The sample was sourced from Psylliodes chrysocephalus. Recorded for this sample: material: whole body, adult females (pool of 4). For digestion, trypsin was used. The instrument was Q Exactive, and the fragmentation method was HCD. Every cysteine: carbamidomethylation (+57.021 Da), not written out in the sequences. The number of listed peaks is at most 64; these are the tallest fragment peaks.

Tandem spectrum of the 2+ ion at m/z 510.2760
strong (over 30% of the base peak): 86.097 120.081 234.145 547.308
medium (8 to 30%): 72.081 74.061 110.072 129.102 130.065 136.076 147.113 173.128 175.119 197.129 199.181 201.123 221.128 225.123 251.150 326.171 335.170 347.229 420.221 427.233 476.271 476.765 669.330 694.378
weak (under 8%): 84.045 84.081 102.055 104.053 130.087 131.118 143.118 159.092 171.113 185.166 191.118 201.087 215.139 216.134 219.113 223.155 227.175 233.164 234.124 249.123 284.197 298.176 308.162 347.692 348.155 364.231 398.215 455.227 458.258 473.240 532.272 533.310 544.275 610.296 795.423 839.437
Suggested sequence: (-17.03)-QLTFAEISK - 99%
Formula: C47H74N10O15
Monoisotopic mass: 1018.5335 Da
Precursor error: +3.9 ppm
Share of listed intensity explained: 69%
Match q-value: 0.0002
From protein: 26S proteasome non-ATPase regulatory subunit 13 (PSYICH_LOCUS3380, A0A9P0GA17)
Species: Psylliodes chrysocephalus
Observed mass: 1018.537 Da
Residues the ladder does not order: Q1-L2
Fragment matches:
* 86.097 = imm(L/I)
* 120.081 = imm(F)
* 547.308 = y5
* 234.145 = y2
* 221.128 = TF-28 internal
* 74.061 = imm(T)
* 694.378 = y6
* 326.171 = b3
* 476.271 = y4
* 347.229 = y3
* 197.129 = a2
* 147.113 = y1
* 129.102 = y1-18
* 201.123 = IS internal
* 173.128 = IS-28 internal
* 225.123 = b2
* 249.123 = TF internal
* 84.081 = imm(K-17)
* 455.227 = b4-18
* 347.692 = y6^2+
* 130.087 = y1-17
* 84.045 = a1
* 795.423 = y7
* 308.162 = b3-18
* 102.055 = imm(E)
* 473.240 = b4
* 216.134 = y2-18
* 215.139 = LT internal
* 348.155 = FAE internal
* 219.113 = FA internal
* 298.176 = a3
* 398.215 = y7^2+
* 201.087 = AE internal
* 458.258 = y4-18
* 544.275 = b5
* 191.118 = FA-28 internal